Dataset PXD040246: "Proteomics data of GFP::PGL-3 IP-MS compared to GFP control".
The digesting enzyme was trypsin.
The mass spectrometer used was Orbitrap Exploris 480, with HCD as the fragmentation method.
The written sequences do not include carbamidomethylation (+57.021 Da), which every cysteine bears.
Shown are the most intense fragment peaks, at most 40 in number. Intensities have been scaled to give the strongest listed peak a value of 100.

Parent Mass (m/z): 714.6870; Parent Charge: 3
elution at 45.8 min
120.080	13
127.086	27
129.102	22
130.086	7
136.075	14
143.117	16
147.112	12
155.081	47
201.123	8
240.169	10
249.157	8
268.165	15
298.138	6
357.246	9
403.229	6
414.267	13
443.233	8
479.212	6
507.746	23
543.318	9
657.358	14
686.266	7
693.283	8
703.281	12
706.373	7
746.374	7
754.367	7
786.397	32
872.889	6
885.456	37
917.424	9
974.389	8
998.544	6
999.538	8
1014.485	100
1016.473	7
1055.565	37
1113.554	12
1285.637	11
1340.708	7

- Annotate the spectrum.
    147.112 y1
  357.246 y3
  414.267 y4
  543.318 y5
  657.358 y6
  786.397 y7
  885.456 y8
  443.233 y8²⁺
  998.544 y9
  1055.565 y10
  1340.708 y13
  703.281 b7
  974.389 b10
  129.102 y1-H2O
  130.086 y1-NH3
  686.266 b7-NH3
  268.165 int GPL

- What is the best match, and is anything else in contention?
  TNQGACAVDGIGLVENEGPLK (confidence 99%)

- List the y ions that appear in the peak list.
  y1, y3, y4, y5, y6, y7, y8, y9, y10 and y13.

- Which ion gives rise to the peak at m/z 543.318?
  m/z 543.318 is assigned as y5, that is, the last 5 residues (EGPLK), charge 1+.

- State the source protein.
  MAM domain-containing protein (mlt-9, Q9U3K3), residues 547 to 567.